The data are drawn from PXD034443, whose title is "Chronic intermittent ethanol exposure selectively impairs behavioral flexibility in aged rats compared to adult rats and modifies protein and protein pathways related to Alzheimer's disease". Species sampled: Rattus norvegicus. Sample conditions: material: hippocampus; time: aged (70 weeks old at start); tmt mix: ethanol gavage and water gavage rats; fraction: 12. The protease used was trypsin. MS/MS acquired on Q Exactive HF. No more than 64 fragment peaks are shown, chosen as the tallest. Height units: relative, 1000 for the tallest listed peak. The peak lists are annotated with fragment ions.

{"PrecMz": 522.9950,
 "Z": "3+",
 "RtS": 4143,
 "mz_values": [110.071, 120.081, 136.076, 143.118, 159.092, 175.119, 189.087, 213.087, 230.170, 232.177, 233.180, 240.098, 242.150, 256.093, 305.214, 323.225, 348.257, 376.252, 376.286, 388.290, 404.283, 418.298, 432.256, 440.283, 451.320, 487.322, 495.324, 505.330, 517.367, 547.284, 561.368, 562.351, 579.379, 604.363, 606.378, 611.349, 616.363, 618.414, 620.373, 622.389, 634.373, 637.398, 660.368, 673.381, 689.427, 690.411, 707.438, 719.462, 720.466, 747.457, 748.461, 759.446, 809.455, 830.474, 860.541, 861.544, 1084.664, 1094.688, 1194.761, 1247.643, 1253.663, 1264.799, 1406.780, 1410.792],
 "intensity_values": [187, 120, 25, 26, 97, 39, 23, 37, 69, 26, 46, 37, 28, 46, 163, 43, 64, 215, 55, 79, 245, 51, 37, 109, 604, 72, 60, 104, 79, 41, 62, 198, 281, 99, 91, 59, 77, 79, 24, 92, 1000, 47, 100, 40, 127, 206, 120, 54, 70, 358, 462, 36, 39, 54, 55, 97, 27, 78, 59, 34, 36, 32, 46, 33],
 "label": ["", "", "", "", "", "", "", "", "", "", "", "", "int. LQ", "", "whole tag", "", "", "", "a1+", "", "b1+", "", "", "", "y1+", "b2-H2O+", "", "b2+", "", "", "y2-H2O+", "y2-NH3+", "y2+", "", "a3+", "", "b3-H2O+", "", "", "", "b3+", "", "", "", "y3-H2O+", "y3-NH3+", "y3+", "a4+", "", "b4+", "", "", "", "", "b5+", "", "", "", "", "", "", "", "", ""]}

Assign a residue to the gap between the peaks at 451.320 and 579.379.
Gap of 128.059 observed, consistent with residue mass 128.059 for glutamine (Q).

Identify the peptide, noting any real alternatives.
1. (tmtpro)-VTELLQQK(tmtpro) - almost certain

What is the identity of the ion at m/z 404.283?
The peak at m/z 404.283 belongs to b1+, i.e. the first residue (V), charge 1+.

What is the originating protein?
CDK5 regulatory subunit-associated protein 3 (Cdk5rap3, Q9JLH7), residues 431 to 438.